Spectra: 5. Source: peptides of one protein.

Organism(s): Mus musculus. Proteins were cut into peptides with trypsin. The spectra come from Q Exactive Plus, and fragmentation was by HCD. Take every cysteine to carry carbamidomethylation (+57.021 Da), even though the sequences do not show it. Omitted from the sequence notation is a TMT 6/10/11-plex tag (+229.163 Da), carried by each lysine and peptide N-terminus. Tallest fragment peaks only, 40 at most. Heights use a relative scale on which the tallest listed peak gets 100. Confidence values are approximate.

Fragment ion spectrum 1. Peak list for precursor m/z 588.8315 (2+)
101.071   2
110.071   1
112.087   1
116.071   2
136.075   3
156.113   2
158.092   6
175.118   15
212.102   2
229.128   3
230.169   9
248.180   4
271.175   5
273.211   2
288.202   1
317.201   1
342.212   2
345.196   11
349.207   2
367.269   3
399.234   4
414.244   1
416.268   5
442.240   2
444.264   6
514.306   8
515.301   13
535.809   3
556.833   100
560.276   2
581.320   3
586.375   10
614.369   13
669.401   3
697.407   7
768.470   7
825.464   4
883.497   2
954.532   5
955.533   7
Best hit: DVAVM[Oxidation]QLR
Reliability: 0.99
Not ruled out: none found
Fragment assignments:
101.071   2 "imm(Q)"
110.071   1 "none"
112.087   1 "imm(R-NH3)"
116.071   2 "none"
136.075   3 "none"
156.113   2 "none"
158.092   6 "y1-NH3"
175.118   15 "y1"
212.102   2 "none"
229.128   3 "none"
230.169   9 "tag ion"
248.180   4 "none"
271.175   5 "y2-NH3"
273.211   2 "none"
288.202   1 "y2"
317.201   1 "a1"
342.212   2 "none"
345.196   11 "b1"
349.207   2 "none"
367.269   3 "none"
399.234   4 "y3-NH3"
414.244   1 "none"
416.268   5 "none"
442.240   2 "none"
444.264   6 "b2"
514.306   8 "none"
515.301   13 "b3"
535.809   3 "none"
556.833   100 "precursor-CH4SO(2+)"
560.276   2 "none"
581.320   3 "none"
586.375   10 "a4"
614.369   13 "b4"
669.401   3 "y6-CH4SO"
697.407   7 "b5-CH4SO"
768.470   7 "y7-CH4SO"
825.464   4 "b6-CH4SO"
883.497   2 "none"
954.532   5 "none"
955.533   7 "none"

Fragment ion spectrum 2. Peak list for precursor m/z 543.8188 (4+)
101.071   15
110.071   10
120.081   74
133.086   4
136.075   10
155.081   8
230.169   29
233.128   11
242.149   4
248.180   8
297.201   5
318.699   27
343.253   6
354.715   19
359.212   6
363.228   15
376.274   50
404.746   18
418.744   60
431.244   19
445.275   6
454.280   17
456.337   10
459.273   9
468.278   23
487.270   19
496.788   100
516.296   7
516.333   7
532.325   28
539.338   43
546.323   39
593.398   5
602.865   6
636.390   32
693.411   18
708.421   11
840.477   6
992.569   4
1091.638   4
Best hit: LLHDQVGVIQFGPYK
Reliability: 0.99
Not ruled out: none found
Fragment assignments:
101.071   15 "imm(Q)"
110.071   10 "imm(H)"
120.081   74 "imm(F)"
133.086   4 "none"
136.075   10 "imm(Y)"
155.081   8 "internal GP"
230.169   29 "tag ion"
233.128   11 "none"
242.149   4 "internal IQ"
248.180   8 "none"
297.201   5 "b3(2+)"
318.699   27 "y3(2+)"
343.253   6 "b1"
354.715   19 "b4(2+)"
359.212   6 "none"
363.228   15 "none"
376.274   50 "y1"
404.746   18 "none"
418.744   60 "b5(2+)"
431.244   19 "none"
445.275   6 "none"
454.280   17 "none"
456.337   10 "b2"
459.273   9 "b6-H2O(2+)"
468.278   23 "b6(2+)"
487.270   19 "none"
496.788   100 "b7(2+)"
516.296   7 "none"
516.333   7 "none"
532.325   28 "none"
539.338   43 "y2"
546.323   39 "b8(2+)"
593.398   5 "b3"
602.865   6 "b9(2+)"
636.390   32 "y3"
693.411   18 "y4"
708.421   11 "b4"
840.477   6 "y5"
992.569   4 "b7"
1091.638   4 "b8"

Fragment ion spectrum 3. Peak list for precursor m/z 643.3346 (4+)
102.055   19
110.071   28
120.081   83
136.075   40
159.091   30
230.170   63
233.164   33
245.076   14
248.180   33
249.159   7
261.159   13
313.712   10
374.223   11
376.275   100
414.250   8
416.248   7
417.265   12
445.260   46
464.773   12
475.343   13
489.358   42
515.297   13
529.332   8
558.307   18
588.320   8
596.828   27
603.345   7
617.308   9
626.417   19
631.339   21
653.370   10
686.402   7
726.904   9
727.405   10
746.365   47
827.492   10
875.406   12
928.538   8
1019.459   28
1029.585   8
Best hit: SGAWDESGVFIYTTSNHIK
Reliability: 0.99
Not ruled out: none found
Fragment assignments:
102.055   19 "imm(E)"
110.071   28 "imm(H)"
120.081   83 "imm(F)"
136.075   40 "imm(Y)"
159.091   30 "imm(W)"
230.170   63 "tag ion"
233.164   33 "internal FI-CO"
245.076   14 "internal DE"
248.180   33 "none"
249.159   7 "none"
261.159   13 "internal FI"
313.712   10 "y3(2+)"
374.223   11 "b2"
376.275   100 "y1"
414.250   8 "y5(2+)"
416.248   7 "none"
417.265   12 "a3"
445.260   46 "b3"
464.773   12 "y6(2+)"
475.343   13 "none"
489.358   42 "y2"
515.297   13 "y7(2+)"
529.332   8 "none"
558.307   18 "none"
588.320   8 "y8-NH3(2+)"
596.828   27 "y8(2+)"
603.345   7 "a4"
617.308   9 "none"
626.417   19 "y3"
631.339   21 "b4"
653.370   10 "y9(2+)"
686.402   7 "none"
726.904   9 "y10(2+)"
727.405   10 "y10(2+)+i"
746.365   47 "b5"
827.492   10 "y5"
875.406   12 "b6"
928.538   8 "y6"
1019.459   28 "b8"
1029.585   8 "y7"

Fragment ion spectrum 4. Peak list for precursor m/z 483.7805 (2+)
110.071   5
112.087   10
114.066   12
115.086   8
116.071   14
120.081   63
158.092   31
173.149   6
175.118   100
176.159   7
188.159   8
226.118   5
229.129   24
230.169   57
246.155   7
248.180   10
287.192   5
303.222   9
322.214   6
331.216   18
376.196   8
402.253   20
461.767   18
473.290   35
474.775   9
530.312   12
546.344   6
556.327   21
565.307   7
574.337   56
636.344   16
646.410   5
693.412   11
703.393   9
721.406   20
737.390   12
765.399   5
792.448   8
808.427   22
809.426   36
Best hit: TAATFAR
Reliability: 0.99
Not ruled out: none found
Fragment assignments:
110.071   5 "none"
112.087   10 "imm(R-NH3)"
114.066   12 "none"
115.086   8 "none"
116.071   14 "none"
120.081   63 "imm(F)"
158.092   31 "y1-NH3"
173.149   6 "none"
175.118   100 "y1"
176.159   7 "none"
188.159   8 "none"
226.118   5 "none"
229.129   24 "y2-NH3"
230.169   57 "tag ion"
246.155   7 "y2"
248.180   10 "none"
287.192   5 "none"
303.222   9 "a1"
322.214   6 "none"
331.216   18 "b1"
376.196   8 "y3-NH3"
402.253   20 "b2"
461.767   18 "none"
473.290   35 "b3"
474.775   9 "precursor-H2O(2+)"
530.312   12 "none"
546.344   6 "a4"
556.327   21 "b4-H2O"
565.307   7 "y5"
574.337   56 "b4"
636.344   16 "y6"
646.410   5 "none"
693.412   11 "a5"
703.393   9 "b5-H2O"
721.406   20 "b5"
737.390   12 "none"
765.399   5 "none"
792.448   8 "b6"
808.427   22 "none"
809.426   36 "none"

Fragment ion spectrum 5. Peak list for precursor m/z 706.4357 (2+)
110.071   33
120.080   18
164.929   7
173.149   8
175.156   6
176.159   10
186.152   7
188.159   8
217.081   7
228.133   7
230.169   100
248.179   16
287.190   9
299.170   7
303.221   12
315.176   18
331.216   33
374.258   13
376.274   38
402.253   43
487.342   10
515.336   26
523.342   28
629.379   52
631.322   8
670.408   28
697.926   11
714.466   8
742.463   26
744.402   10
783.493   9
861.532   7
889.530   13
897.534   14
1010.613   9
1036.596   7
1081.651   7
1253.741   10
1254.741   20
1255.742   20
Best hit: TALNLFFK
Reliability: 0.99
Not ruled out: none found
Fragment assignments:
110.071   33 "none"
120.080   18 "imm(F)"
164.929   7 "none"
173.149   8 "none"
175.156   6 "none"
176.159   10 "none"
186.152   7 "none"
188.159   8 "none"
217.081   7 "none"
228.133   7 "internal LN"
230.169   100 "tag ion"
248.179   16 "none"
287.190   9 "none"
299.170   7 "internal ALN"
303.221   12 "a1"
315.176   18 "none"
331.216   33 "b1"
374.258   13 "a2"
376.274   38 "y1"
402.253   43 "b2"
487.342   10 "a3"
515.336   26 "b3"
523.342   28 "y2"
629.379   52 "b4"
631.322   8 "none"
670.408   28 "y3"
697.926   11 "precursor-NH3(2+)"
714.466   8 "a5"
742.463   26 "b5"
744.402   10 "none"
783.493   9 "y4"
861.532   7 "a6"
889.530   13 "b6"
897.534   14 "y5"
1010.613   9 "y6"
1036.596   7 "b7"
1081.651   7 "y7"
1253.741   10 "none"
1254.741   20 "none"
1255.742   20 "none"

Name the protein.
Coatomer subunit alpha (Copa, Q8CIE6).

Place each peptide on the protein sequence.
DVAVMQLR (351-358), SGAWDESGVFIYTTSNHIK (532-550), LLHDQVGVIQFGPYK (942-956), TALNLFFK (1107-1114), TAATFAR (1120-1126).

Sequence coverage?
57 of 1224 amino acid residues (5%).